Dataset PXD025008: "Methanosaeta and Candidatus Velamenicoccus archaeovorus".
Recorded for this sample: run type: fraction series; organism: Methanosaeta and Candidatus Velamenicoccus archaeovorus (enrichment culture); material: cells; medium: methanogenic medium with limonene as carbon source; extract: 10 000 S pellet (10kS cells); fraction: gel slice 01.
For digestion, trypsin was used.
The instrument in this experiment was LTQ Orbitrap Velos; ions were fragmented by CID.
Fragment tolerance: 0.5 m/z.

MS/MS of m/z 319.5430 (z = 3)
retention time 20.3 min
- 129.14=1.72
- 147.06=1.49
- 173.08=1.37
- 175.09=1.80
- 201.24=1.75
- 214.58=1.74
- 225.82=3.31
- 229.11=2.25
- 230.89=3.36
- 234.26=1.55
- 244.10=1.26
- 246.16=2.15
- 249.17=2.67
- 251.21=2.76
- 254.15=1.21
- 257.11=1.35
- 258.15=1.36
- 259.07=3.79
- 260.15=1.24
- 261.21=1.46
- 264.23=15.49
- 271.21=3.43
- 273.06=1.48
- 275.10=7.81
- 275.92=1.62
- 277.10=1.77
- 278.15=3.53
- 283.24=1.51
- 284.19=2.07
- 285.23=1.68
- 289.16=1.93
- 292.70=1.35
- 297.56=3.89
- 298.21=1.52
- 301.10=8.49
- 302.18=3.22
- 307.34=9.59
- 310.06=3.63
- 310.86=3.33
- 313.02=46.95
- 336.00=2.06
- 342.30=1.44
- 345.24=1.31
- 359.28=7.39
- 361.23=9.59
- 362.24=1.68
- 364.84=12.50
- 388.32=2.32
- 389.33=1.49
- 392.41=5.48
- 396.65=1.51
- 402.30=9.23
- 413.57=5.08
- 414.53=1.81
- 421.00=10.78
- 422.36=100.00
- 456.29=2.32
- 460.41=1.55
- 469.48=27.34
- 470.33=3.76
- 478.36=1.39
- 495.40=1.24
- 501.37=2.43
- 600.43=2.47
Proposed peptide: IDKVLIQK
Confidence: likely, 70%
Could also be: IDKVVGVVK (long shot, 20%)
The fragments do not clearly separate these candidates.
Observed mass: 955.607 Da
Fragment annotation (first sequence): b2 at 229.11, y4^2 at 251.21, y2 at 275.10, y5^2 at 301.10, y6^2 at 364.84, y3 at 388.32, y7^2 at 422.36, b4 at 456.29, y4 at 501.37, y5 at 600.43